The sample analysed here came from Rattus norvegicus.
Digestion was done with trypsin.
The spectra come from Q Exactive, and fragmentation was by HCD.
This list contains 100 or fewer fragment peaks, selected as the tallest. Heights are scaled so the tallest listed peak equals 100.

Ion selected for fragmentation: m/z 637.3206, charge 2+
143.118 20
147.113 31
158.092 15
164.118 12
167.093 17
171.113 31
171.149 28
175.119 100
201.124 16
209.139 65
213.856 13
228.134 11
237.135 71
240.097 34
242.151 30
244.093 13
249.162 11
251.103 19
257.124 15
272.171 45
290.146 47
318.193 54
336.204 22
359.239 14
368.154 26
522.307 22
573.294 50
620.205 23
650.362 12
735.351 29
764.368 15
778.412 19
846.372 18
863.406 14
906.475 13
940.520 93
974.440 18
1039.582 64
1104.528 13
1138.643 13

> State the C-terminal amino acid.
That is arginine (R).

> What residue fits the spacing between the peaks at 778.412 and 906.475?
With a residue mass of 128.059, glutamine (Q) matches the gap of 128.063.

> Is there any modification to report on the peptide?
Yes. Mods: cyclisation to pyroglutamate on the N-terminus.

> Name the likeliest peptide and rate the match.
1) [Gln->pyro-Glu]-QQQQQQYLAR	firm

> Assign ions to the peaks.
y_1-17 = 158.092, y_1 = 175.119, b_2 = 240.097, y_3 = 359.239, b_3 = 368.154, y_4 = 522.307, y_9-17^2+ = 573.294, y_5 = 650.362, y_6 = 778.412, y_7 = 906.475

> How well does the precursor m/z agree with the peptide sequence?
m/z calculated: 637.3178. Resulting error: +4.4 ppm.

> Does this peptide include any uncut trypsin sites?
None present.

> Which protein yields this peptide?
Golgi integral membrane protein 4 (Golim4, Q5BJK8), residues 409 to 418 (other genes whose proteins hold it: 1).

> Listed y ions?
y1, y3, y4, y5, y6 and y7.